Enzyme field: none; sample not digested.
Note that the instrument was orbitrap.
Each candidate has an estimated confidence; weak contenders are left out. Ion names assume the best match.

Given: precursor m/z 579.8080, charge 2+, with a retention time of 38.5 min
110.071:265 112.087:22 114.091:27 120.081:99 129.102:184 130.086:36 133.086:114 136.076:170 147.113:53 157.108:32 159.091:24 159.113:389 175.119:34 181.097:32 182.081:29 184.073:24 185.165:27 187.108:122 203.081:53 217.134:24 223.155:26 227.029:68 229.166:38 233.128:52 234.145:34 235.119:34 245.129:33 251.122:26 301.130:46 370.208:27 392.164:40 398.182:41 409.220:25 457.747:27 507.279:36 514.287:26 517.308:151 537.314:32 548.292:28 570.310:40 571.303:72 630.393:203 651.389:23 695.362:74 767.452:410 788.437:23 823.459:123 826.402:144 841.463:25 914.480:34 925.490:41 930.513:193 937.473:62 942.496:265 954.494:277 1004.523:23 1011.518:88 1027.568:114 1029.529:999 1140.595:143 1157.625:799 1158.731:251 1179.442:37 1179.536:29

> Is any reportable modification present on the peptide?
No reportable modification.

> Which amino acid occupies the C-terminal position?
L/I, that is, leucine or isoleucine.

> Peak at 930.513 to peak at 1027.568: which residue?
The spacing of 97.055 matches proline (P), whose residue mass is 97.053.

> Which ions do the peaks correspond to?
immonium H: 110.07
immonium R-NH3: 112.09
y1-H2O+: 114.09
immonium Y: 136.08
b3+: 392.16
int(PYH): 398.18
y8++: 514.29
y4+: 517.31
y5+: 630.39
y6+: 767.45
y7+: 930.51
y8+: 1027.57

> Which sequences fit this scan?
MPYHIQRTI
Confidence: 0.99

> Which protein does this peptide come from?
Cysteinyl leukotriene receptor 1 (CYSLTR1, Q9Y271), residues 247 to 255.

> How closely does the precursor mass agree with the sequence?
Error -0.1 ppm vs. calculated m/z 579.8081.

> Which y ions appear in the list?
y4, y5, y6, y7 and y8.

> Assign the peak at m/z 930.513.
m/z 930.513 is due to y7+, that is, the last 7 residues (YHIQRTI), charge 1+.